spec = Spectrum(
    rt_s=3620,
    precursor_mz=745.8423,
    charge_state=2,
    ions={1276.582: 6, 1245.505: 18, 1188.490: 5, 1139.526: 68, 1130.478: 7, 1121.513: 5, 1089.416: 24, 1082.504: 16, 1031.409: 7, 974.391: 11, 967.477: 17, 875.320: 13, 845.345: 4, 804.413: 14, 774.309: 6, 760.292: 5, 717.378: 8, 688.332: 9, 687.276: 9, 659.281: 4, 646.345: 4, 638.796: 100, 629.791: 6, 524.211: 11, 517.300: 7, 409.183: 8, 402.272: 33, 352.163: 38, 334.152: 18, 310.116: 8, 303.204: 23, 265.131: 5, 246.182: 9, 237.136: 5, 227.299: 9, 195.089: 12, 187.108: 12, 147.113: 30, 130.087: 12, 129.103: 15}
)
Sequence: DVHGDYSAEDVGVK (99%)
Mods: none
Chemical formula: C63H95N17O25
Calculated mass: 1489.6685 Da
Mass error: +1.0 ppm
Cleavages seen: 13 of 13
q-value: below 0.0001
Observed mass: 1489.670 Da
Labelled peaks:
129.10: y1-H2O+
130.09: y1-NH3+
147.11: y1+
187.11: a2+
195.09: HG internal
237.14: VH internal
246.18: y2+
303.20: y3+
310.12: HGD internal
334.15: b3-H2O+
352.16: b3+
402.27: y4+
409.18: b4+
517.30: y5+
524.21: b5+
629.79: y12-H2O++
638.80: y12++
646.35: y6+
659.28: a6+
687.28: b6+
688.33: y13++
717.38: y7+
774.31: b7+
804.41: y8+
845.35: b8+
967.48: y9+
974.39: b9+
1082.50: y10+
1089.42: b10+
1121.51: y11-H2O+
1139.53: y11+
1188.49: b11+
1245.51: b12+
1276.58: y12+

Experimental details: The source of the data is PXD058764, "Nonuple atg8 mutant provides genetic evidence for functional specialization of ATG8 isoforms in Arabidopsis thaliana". Material from Arabidopsis thaliana was analysed. Experimental condition: strain: Col-0; material: seedlings, 7-day-old; extract: streptavidin pull-down of biotinylated proteins, on-bead trypsin digest. The digesting enzyme was trypsin. MS2 spectra: HCD, acquired on Orbitrap Exploris 480.